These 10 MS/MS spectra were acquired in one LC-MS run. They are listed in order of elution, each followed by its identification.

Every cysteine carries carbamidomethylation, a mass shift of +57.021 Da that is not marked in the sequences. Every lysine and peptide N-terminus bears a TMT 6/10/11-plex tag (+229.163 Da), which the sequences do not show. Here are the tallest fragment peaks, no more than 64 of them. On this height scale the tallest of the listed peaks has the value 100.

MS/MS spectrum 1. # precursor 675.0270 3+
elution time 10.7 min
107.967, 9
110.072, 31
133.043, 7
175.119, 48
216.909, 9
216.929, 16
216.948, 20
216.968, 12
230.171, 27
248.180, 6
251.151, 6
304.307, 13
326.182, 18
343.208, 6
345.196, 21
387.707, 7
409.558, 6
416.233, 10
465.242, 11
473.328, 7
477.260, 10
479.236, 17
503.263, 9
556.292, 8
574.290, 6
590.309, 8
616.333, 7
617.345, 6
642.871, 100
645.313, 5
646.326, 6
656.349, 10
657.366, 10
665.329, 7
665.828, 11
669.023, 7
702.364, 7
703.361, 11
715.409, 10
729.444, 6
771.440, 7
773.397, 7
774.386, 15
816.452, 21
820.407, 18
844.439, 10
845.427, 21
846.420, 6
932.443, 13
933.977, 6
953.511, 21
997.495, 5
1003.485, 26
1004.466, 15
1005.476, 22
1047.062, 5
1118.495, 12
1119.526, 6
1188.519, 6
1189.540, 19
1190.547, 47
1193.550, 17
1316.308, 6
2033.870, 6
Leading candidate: HVCGHHLHTVGGVVER
Estimated confidence: fairly high, 90%
PTMs: only the fixed ones
Calculated monoisotopic mass: 2022.0533 Da
Fragment matches: 175.119: y1; 110.072: imm H; 230.171: cleaved tag; 816.452: y8; 953.511: y9; 820.407: b5; 479.236: b6++; 715.409: y7; 477.260: y9++; 133.043: imm C(cam); 665.329: b4-H2O; 669.023: prec-H2O+++; 616.333: y6

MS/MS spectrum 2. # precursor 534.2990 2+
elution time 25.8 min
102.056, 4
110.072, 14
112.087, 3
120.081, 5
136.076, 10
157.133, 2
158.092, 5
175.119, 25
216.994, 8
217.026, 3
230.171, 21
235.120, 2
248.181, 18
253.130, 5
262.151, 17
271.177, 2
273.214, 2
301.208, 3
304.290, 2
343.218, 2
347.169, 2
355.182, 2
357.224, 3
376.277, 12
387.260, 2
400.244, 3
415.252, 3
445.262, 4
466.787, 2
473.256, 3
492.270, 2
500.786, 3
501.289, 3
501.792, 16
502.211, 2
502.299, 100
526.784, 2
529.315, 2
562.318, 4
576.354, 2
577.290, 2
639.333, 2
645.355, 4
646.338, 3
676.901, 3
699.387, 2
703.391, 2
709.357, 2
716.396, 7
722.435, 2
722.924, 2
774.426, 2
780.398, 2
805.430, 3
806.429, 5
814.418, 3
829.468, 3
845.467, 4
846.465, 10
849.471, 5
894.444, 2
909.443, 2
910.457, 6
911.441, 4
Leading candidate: ANFM(+15.99)AIR
Estimated confidence: fairly high, 90%
PTMs: oxidation on M4
Calculated monoisotopic mass: 1066.5796 Da
Fragment matches: 502.299: prec-CH4SO++; 175.119: y1; 230.171: cleaved tag; 716.396: b5-CH4SO; 158.092: y1-NH3; 120.081: imm F; 645.355: b4-CH4SO; 562.318: b3; 415.252: b2; 112.087: imm R-NH3; 301.208: b1; 273.214: a1; 703.391: y6-CH4SO; 780.398: b5; 387.260: a2; 709.357: b4; 271.177: y2-NH3

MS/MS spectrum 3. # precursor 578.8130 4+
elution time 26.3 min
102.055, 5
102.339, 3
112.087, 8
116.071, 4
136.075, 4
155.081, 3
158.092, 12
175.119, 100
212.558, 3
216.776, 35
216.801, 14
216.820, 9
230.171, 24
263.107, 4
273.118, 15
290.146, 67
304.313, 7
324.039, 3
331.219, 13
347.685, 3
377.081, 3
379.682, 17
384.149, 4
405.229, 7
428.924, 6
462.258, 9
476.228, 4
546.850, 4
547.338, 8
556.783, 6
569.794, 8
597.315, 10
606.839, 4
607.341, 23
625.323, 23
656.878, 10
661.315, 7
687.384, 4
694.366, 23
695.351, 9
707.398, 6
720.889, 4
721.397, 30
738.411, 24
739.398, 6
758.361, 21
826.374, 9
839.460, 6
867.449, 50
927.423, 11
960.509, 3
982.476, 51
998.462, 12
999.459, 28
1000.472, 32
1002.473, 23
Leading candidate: KTHLCDVEIPGQGPM(+15.99)R
Estimated confidence: fairly high, 90%
PTMs: oxidation on M15
Calculated monoisotopic mass: 2311.2183 Da
Fragment matches: 175.119: y1; 982.476: y9-H2O; 1000.472: y9; 721.397: b8++; 230.171: cleaved tag; 607.341: b6++; 694.366: y7-CH4SO; 758.361: y7; 379.682: y7++; 158.092: y1-NH3; 656.878: b7++; 112.087: imm R-NH3; 405.229: b6+++; 661.315: y6; 102.055: imm E; 476.228: y4; 347.685: y7-CH4SO++

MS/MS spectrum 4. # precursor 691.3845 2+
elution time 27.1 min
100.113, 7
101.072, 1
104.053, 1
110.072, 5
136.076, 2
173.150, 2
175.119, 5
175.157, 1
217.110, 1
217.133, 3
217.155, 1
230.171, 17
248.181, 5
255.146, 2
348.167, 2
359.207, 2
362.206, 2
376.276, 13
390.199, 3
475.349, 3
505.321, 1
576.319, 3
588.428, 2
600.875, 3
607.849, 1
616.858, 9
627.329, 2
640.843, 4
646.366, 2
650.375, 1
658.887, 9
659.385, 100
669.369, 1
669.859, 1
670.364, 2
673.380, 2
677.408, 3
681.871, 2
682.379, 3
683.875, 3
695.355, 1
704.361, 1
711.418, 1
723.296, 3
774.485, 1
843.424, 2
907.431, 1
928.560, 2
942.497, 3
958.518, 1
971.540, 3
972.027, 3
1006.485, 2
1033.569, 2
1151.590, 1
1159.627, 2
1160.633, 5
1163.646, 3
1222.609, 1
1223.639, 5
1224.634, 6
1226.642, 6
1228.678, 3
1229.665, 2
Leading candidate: CM(+15.99)ADALVK
Estimated confidence: fairly high, 90%
PTMs: oxidation on M2
Calculated monoisotopic mass: 1380.7511 Da
Fragment matches: 659.385: prec-CH4SO++; 230.171: cleaved tag; 376.276: y1; 682.379: prec-H2O++; 390.199: b1; 475.349: y2; 723.296: b4; 1006.485: b7; 843.424: b6-CH4SO; 928.560: y7-CH4SO; 588.428: y3; 362.206: a1; 907.431: b6; 774.485: y5; 104.053: imm M

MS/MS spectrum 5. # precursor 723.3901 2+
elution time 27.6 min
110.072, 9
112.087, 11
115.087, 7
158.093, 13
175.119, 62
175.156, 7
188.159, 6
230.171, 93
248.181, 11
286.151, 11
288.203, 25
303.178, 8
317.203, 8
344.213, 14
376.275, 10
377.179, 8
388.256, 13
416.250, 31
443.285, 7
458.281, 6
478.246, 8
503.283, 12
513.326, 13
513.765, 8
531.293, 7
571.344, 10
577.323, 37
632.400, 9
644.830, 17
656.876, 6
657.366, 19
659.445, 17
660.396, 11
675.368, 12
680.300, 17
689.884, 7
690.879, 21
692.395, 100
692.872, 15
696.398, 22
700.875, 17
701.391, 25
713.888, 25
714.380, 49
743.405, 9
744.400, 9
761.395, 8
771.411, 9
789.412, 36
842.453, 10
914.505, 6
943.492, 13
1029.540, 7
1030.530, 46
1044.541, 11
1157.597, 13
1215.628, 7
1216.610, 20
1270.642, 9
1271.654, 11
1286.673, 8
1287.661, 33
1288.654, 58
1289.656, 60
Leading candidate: WSTANPSAVAGR
Estimated confidence: high, 99%
PTMs: only the fixed ones
Calculated monoisotopic mass: 1444.7626 Da
Fragment matches: 230.171: cleaved tag; 175.119: y1; 714.380: prec-H2O++; 1030.530: y11; 789.412: b5; 416.250: b1; 657.366: y7; 158.093: y1-NH3; 943.492: y10; 388.256: a1; 503.283: b2; 675.368: b4; 1044.541: b8; 286.151: y3-NH3; 112.087: imm R-NH3; 1271.654: b11; 842.453: y9; 771.411: y8; 303.178: y3

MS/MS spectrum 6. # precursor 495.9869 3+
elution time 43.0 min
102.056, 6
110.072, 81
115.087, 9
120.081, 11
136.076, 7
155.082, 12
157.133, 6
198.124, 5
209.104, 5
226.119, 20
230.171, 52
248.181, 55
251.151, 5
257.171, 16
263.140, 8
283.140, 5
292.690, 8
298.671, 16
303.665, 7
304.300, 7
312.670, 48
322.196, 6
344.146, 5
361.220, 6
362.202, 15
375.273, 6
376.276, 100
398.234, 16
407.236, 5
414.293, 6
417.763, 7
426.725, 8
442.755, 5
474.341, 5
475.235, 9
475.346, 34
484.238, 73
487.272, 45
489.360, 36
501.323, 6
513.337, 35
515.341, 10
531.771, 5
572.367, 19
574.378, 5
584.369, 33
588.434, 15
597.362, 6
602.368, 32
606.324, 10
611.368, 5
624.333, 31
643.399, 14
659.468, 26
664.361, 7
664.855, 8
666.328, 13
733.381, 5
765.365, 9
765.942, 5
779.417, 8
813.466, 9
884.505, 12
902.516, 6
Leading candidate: LATSPQGLLK
Estimated confidence: high, 99%
PTMs: only the fixed ones
Calculated monoisotopic mass: 1484.9332 Da
Fragment matches: 376.276: y1; 230.171: cleaved tag; 489.360: y2; 584.369: b4-H2O; 602.368: b4; 659.468: y4; 884.505: b7; 515.341: b3; 414.293: b2; 574.378: a4; 283.140: PQG internal

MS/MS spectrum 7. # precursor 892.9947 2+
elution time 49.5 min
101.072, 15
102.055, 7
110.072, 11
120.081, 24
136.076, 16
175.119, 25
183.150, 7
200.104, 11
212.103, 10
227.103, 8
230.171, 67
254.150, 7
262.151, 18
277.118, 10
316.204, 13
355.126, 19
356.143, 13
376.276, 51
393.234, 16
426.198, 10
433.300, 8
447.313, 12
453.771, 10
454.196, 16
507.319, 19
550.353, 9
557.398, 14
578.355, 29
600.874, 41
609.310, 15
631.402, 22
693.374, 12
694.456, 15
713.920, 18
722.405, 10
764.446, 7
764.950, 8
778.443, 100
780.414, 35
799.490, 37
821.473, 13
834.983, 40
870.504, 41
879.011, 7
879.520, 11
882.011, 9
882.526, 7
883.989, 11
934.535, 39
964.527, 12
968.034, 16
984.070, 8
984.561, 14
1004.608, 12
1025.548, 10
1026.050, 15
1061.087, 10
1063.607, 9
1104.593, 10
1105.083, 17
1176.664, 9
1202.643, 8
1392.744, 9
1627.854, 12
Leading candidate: YSELVTAFQTLQR
Estimated confidence: fairly high, 90%
PTMs: only the fixed ones
Calculated monoisotopic mass: 1783.9671 Da
Fragment matches: 230.171: cleaved tag; 175.119: y1; 120.081: imm F; 393.234: b1; 136.076: imm Y; 609.310: b3; 101.072: imm Q; 821.473: b5; 964.527: y8; 883.989: prec-H2O++; 722.405: b4; 1392.744: y12; 1063.607: y9; 1176.664: y10; 102.055: imm E

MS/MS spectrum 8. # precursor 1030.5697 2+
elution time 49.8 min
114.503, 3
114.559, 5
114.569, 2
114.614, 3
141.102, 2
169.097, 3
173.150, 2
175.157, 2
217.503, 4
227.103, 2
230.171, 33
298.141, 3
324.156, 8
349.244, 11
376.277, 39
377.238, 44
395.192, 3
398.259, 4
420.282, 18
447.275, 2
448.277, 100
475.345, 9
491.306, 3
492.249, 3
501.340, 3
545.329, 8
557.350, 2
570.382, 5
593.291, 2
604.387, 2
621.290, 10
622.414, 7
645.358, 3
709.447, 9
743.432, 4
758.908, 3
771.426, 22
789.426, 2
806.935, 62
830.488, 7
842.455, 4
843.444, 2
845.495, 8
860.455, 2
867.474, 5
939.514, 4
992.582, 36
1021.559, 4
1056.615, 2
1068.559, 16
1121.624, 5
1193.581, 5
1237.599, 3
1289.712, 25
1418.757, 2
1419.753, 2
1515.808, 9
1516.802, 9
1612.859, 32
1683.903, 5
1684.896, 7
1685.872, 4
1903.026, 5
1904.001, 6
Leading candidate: FAPPEPAEPWSFVK
Estimated confidence: high, 99%
PTMs: only the fixed ones
Calculated monoisotopic mass: 2059.1184 Da
Fragment matches: 448.277: b2; 806.935: y12++; 377.238: b1; 376.277: y1; 992.582: y6; 230.171: cleaved tag; 1612.859: y12; 1289.712: y9; 771.426: b5; 420.282: a2; 1068.559: b8; 349.244: a1; 621.290: PPEPAE internal; 709.447: y4; 1516.802: y11 isotope; 1515.808: y11; 475.345: y2; 545.329: b3; 324.156: PPE internal; 1684.896: y13 isotope; 622.414: y3; 1121.624: y7; 1683.903: y13; 1021.559: prec-H2O++; 743.432: a5; 842.455: y13++; 939.514: b7; 169.097: AP internal; 298.141: EPA internal; 645.358: y9++; 395.192: APPE internal; 492.249: PPEPA internal; 227.103: PE internal; 141.102: AP-CO internal; 1419.753: y10 isotope; 1418.757: y10

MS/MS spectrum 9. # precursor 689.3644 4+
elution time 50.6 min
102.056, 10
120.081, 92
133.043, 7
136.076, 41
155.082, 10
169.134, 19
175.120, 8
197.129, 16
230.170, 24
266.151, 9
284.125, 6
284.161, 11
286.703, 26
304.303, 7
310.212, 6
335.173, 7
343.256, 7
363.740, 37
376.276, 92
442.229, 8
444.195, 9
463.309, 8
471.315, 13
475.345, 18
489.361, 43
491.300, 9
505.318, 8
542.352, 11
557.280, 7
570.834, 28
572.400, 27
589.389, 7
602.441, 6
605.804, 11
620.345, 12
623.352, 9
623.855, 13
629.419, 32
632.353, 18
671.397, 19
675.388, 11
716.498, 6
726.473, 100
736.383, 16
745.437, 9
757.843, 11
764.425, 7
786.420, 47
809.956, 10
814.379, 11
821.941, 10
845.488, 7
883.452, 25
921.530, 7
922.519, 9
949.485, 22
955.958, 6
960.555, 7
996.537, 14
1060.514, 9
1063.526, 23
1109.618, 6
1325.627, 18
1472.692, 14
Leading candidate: LQAEDYNFDFPVSCLPGPVK
Estimated confidence: high, 99%
PTMs: only the fixed ones
Calculated monoisotopic mass: 2753.4140 Da
Fragment matches: 726.473: y5; 120.081: imm F; 376.276: y1; 786.420: b5; 136.076: imm Y; 363.740: y5++; 629.419: y4; 572.400: y3; 286.703: y3++; 230.170: cleaved tag; 1063.526: b7; 949.485: b6; 671.397: b4; 169.134: PV-CO internal; 1325.627: b9; 475.345: y2; 197.129: PV internal; 1472.692: b10; 471.315: b2; 542.352: b3; 284.161: PVS internal; 155.082: PG internal; 102.056: imm E; 444.195: PVSC internal; 266.151: PVS-H2O internal; 343.256: b1; 557.280: PVSCL internal; 133.043: imm C(cam)

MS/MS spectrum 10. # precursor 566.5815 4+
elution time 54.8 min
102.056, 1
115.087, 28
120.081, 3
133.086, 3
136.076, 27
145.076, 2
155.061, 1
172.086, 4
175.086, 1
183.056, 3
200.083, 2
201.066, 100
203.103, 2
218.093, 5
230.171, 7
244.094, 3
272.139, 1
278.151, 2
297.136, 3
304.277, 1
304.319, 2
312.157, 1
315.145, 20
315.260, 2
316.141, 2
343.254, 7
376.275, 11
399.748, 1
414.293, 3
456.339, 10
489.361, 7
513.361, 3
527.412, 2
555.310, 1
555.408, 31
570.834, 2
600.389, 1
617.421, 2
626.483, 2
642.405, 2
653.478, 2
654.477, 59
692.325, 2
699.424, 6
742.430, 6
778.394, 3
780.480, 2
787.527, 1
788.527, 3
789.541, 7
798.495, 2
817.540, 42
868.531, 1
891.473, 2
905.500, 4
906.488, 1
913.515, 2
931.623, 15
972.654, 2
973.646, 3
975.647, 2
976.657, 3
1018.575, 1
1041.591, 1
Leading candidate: ALVEGVDQLLTDYQIK
Estimated confidence: fairly high, 90%
PTMs: only the fixed ones
Calculated monoisotopic mass: 2262.2877 Da
Fragment matches: 136.076: imm Y; 376.275: y1; 489.361: y2; 230.171: cleaved tag; 699.424: b5; 513.361: b3; 414.293: b2; 642.405: b4; 780.480: y4; 617.421: y3; 798.495: b6; 913.515: b7; 600.389: y3-NH3; 1041.591: b8; 102.056: imm E

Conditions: The sample was sourced from Rattus norvegicus. Adenohypophysis lysed in 8 M urea, reduced, alkylated, trypsin digested, TMT labelled, high-pH reverse-phase fractionated, IMAC phosphopeptide enrichment; EASY-nLC 1200 nanoLC coupled to Q Exactive HF-X, DDA, MaxQuant. The protein sample was treated with trypsin for digestion. Fragmented by HCD.